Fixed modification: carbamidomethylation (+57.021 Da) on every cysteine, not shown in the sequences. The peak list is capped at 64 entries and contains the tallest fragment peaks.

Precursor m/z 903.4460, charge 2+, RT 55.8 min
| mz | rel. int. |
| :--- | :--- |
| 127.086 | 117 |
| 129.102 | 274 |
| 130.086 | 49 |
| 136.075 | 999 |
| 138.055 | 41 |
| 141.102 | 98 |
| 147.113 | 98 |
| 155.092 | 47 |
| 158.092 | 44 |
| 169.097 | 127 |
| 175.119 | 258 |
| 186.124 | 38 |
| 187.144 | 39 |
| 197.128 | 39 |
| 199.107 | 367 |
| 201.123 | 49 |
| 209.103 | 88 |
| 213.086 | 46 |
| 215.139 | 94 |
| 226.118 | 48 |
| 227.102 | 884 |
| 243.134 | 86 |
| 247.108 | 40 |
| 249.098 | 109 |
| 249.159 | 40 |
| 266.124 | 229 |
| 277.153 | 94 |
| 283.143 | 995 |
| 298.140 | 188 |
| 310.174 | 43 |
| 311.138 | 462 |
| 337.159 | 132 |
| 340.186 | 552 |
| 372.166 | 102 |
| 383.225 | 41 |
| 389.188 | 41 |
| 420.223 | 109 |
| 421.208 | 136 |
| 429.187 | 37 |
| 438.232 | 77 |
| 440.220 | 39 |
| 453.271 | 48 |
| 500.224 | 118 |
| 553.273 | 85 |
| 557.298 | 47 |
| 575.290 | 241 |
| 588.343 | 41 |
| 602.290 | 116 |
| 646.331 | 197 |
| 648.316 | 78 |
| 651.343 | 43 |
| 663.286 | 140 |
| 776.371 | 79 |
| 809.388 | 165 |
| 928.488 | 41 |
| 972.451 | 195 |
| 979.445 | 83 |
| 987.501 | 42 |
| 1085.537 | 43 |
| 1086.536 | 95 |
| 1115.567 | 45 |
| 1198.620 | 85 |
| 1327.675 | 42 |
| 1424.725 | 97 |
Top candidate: FYAPELLYYAHQYK
Conf.: very strong, 99%
Chemical formula: C90H120N18O22
Precursor error: -2.8 ppm
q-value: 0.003
Source protein: Albumin (ALB, A0A6I9IHM8)
Species: Vicugna pacos
Termini: one end was not made by the enzyme
Order not shown by the fragments: F1-Y2
Fragment annotation:
ion	m/z
y1	147.113
y2	310.174
y3	438.232
y4	575.290
y5	646.331
y6	809.388
y7	972.451
y8	1085.537
y9	1198.620
y10	1327.675
y11	1424.725
b2	311.138
y1-H2O	129.102
y1-NH3	130.086
y3-H2O	420.223
y3-NH3	421.208
a2	283.143
int AP-CO	141.102
int AP	169.097
int PE-CO	199.107
int AH	209.103
int EL-CO	215.139
int PE	227.102
int EL	243.134
int LY-CO	249.159
int HQ	266.124
int LY	277.153
int APE	298.140
int AHQ	337.159
int PEL	340.186
int YAH	372.166
int HQY	429.187
int PELL	453.271
int YAHQ	500.224
Y immonium	136.075

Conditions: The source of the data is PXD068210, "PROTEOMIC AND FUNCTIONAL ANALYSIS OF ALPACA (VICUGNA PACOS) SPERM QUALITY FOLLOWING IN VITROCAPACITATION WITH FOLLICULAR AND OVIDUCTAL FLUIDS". The sample under study is from Vicugna pacos. Sample conditions: material: follicular fluid; time: preovulatory (7-9 mm follicles). Proteins were proteolysed with trypsin. Which instrument and fragmentation? Q Exactive and HCD.